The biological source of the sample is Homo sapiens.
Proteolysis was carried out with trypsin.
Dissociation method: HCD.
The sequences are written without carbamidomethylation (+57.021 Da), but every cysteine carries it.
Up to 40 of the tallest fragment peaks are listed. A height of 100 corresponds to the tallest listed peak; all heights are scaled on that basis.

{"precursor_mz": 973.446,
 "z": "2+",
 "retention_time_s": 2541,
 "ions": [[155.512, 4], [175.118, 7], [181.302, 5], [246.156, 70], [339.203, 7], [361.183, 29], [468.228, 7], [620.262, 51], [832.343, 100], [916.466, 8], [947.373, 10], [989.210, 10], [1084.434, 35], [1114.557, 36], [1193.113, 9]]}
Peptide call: GVSIFSVTAHDPDSGDN[+0.9840]AR - 0.90
Mods: deamidation on N17
Theoretical neutral mass: 1944.8813 Da
Share of listed intensity explained: 89%
From protein: Protocadherin gamma-A5 (PCDHGA5, Q9Y5G8)
Residues: 468-486
Taxon: Homo sapiens
Measured neutral mass: 1944.877 Da
Order not fixed by the main ion series: G1-A9, P12-D13, S14-D16
Fragment assignments:
| m/z | ion |
|---|---|
| 175.118 | y1 |
| 246.156 | y2 |
| 339.203 | b4-H2O |
| 361.183 | y3 |
| 620.262 | y6 |
| 832.343 | y8 |
| 947.373 | y9 |
| 1084.434 | y10 |
| 1114.557 | b11 |